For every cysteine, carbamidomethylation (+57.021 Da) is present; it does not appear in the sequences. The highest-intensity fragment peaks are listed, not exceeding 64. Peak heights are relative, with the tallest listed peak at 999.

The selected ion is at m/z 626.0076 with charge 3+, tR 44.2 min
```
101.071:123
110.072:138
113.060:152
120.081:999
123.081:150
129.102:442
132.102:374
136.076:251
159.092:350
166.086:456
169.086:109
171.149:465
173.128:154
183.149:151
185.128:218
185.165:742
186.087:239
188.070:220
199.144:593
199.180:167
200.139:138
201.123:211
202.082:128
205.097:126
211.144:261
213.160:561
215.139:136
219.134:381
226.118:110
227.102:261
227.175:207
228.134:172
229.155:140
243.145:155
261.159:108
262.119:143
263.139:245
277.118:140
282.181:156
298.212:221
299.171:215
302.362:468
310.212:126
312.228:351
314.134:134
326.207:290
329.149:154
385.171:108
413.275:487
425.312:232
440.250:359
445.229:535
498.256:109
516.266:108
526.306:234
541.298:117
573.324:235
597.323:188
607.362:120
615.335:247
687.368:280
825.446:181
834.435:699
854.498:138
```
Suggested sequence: IVETTALSNIFNKPESL
Certainty: 50%
Not ruled out: IVETTALSNIFNKPESI, probability 50%
Fragment ions for the leading candidate: Imm-F at 120.081 | y1 at 132.102 | a2 at 185.165 | y2-H2O at 201.123 | b2 at 213.160 | y2 at 219.134 | internal-PES at 314.134 | y4 at 445.229 | y5 at 573.324 | b6-H2O at 597.323 | b6 at 615.335 | y6 at 687.368 | y7 at 834.435

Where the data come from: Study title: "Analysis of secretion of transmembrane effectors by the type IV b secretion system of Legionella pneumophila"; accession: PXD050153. The sample under study is from Legionella pneumophila. The sample was digested using trypsin. The mass spectrometer used was Q Exactive, with HCD as the fragmentation method.